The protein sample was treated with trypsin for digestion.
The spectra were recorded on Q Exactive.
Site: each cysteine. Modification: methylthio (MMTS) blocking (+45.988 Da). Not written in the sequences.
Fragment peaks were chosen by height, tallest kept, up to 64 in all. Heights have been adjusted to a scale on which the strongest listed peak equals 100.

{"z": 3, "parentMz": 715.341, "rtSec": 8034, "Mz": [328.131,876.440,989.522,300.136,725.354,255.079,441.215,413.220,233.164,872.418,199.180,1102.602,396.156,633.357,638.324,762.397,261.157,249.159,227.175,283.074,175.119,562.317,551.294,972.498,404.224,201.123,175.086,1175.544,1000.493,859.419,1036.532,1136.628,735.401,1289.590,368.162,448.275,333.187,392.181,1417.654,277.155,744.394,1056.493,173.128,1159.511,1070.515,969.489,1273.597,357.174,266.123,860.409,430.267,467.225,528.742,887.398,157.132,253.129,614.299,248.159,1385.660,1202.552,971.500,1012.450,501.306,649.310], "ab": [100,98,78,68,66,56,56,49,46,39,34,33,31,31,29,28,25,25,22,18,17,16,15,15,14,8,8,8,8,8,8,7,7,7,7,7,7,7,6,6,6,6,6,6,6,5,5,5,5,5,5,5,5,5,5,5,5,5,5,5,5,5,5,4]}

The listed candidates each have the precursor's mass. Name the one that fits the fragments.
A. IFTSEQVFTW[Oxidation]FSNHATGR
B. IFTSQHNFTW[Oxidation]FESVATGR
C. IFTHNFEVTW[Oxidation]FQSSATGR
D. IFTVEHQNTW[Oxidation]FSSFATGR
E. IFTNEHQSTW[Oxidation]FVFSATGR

Best fit: D

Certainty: 90%
Peaks accounted for: y1 175.119, y3 333.187, y4 404.224, y5 551.294, y6 638.324, y7 725.354, y8 872.418, y10 1175.544, y11 1289.590, y12 1417.654, b2 261.157, b8 969.489, b9 1070.515, y9-H2O 1056.493, y9-H2O^2 528.742, a2 233.164, int TVEH 467.225